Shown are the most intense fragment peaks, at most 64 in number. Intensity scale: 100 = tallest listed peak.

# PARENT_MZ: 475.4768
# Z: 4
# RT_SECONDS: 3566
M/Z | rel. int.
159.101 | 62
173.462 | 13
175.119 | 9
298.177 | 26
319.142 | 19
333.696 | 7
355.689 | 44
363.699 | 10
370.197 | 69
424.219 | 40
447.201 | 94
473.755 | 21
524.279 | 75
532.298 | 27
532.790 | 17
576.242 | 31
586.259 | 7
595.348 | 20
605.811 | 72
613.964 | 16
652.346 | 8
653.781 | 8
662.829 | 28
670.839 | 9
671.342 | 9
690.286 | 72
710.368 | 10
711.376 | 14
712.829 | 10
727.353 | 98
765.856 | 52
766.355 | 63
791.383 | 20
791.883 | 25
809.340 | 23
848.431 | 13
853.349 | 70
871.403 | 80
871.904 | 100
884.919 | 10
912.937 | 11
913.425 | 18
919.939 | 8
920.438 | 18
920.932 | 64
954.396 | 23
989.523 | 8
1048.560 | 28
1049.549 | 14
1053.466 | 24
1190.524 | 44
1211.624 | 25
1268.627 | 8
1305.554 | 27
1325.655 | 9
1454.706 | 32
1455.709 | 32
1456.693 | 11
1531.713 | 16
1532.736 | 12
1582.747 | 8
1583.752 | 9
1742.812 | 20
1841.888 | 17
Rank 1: DWQEGGYTVHDKPNPR (prob. 0.99)
Mods: none | Calculated mass: 1897.8707 Da | Error: +3.9 ppm | Matched intensity: 77% | Cleavages seen: 11 of 15 | Protein's organism: Mus musculus | Observed mass: 1897.878 Da | Stretches of unproven order: D1-W2, K12-P13, N14-P15
Fragment assignments: z1 159.101, y1 175.119, z5++ 298.177, c2 319.142, z6++ 355.689, z3 370.197, z7++ 424.219, c3 447.201, z8++ 473.755, z9++ 524.279, c4 576.242, z5 595.348, z10++ 605.811, z12++ 662.829, c6 690.286, z6 710.368, z6+H 711.376, z13++ 727.353, c13++ 765.856, c13++ iso1 766.355, z14++ 791.383, z14++ iso1 791.883, c7 853.349, c15++ 871.403, c15++ iso1 871.904, c8 954.396, z9+H 1048.560, c9 1053.466, c10 1190.524, z10+H 1211.624, c11 1305.554, z12+H 1325.655, z13+H 1454.706, z13+H iso1 1455.709

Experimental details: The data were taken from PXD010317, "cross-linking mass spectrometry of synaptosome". Organism: Mus musculus. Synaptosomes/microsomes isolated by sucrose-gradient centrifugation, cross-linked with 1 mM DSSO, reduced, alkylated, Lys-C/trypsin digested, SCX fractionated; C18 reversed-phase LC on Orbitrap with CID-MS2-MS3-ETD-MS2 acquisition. Experimental condition: run type: fraction series; strain: C57BL/6; material: cerebellum; extract: synaptosome fraction; treatment: DSSO cross-linking; fraction: SCX fraction 19. Proteolysis was carried out with trypsin. Spectra from LTQ Orbitrap Elite, fragmentation method ETD.